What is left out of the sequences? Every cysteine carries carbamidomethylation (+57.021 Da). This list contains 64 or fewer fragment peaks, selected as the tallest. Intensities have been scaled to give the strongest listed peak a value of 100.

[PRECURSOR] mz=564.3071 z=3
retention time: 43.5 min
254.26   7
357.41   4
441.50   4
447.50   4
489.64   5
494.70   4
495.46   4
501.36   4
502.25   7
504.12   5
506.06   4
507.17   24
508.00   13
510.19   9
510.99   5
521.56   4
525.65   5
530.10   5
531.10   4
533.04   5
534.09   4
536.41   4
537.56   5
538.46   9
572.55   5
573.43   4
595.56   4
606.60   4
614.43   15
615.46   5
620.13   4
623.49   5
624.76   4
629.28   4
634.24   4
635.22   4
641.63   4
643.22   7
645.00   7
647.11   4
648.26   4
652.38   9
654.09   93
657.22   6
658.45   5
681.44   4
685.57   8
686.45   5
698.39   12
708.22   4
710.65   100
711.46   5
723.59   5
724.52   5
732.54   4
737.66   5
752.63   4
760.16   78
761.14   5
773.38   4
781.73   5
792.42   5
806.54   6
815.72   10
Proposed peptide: ATVIYEGERVAIQNK
Conf.: high
Modifications: none | Molecular formula: C74H123N21O24 | Error: -3.3 ppm | Cleavages seen: 5 of 14 | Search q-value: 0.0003 | From protein: Beta-2-glycoprotein 1 (APOH, P17690) | Precursor neutral mass: 1689.899 Da | Residues whose order the peaks leave open: A1-T2, Y5-R9, V10-A11, I12-K15
Labelled peaks:
254.26   7 (unknown)
357.41   4 (unknown)
441.50   4 (unknown)
447.50   4 (unknown)
489.64   5 (unknown)
494.70   4 (unknown)
495.46   4 (unknown)
501.36   4 (unknown)
502.25   7 (y4)
504.12   5 (unknown)
506.06   4 (unknown)
507.17   24 (y13 3+)
508.00   13 (unknown)
510.19   9 (b9 2+)
510.99   5 (unknown)
521.56   4 (unknown)
525.65   5 (unknown)
530.10   5 (unknown)
531.10   4 (unknown)
533.04   5 (unknown)
534.09   4 (unknown)
536.41   4 (unknown)
537.56   5 (unknown)
538.46   9 (unknown)
572.55   5 (unknown)
573.43   4 (unknown)
595.56   4 (unknown)
606.60   4 (unknown)
614.43   15 (unknown)
615.46   5 (unknown)
620.13   4 (unknown)
623.49   5 (unknown)
624.76   4 (unknown)
629.28   4 (unknown)
634.24   4 (unknown)
635.22   4 (unknown)
641.63   4 (unknown)
643.22   7 (unknown)
645.00   7 (unknown)
647.11   4 (unknown)
648.26   4 (unknown)
652.38   9 (unknown)
654.09   93 (y11 2+)
657.22   6 (unknown)
658.45   5 (unknown)
681.44   4 (unknown)
685.57   8 (unknown)
686.45   5 (unknown)
698.39   12 (unknown)
708.22   4 (unknown)
710.65   100 (y12 2+)
711.46   5 (unknown)
723.59   5 (unknown)
724.52   5 (unknown)
732.54   4 (unknown)
737.66   5 (unknown)
752.63   4 (unknown)
760.16   78 (y13 2+)
761.14   5 (unknown)
773.38   4 (unknown)
781.73   5 (unknown)
792.42   5 (unknown)
806.54   6 (unknown)
815.72   10 (unknown)

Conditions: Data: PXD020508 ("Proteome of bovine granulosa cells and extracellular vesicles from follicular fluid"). Derived from Bos taurus. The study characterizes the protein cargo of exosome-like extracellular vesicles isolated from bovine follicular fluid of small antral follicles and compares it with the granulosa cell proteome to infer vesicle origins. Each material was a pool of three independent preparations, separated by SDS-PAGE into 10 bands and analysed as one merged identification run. Experimental condition: material: granulosa cells; setting: small antral follicles 3-6 mm; extract: SDS-PAGE 10 bands, in-gel trypsin digest. enzyme=trypsin. Acquired on LTQ Orbitrap Velos. Expect fragment mass errors of up to 0.5 m/z.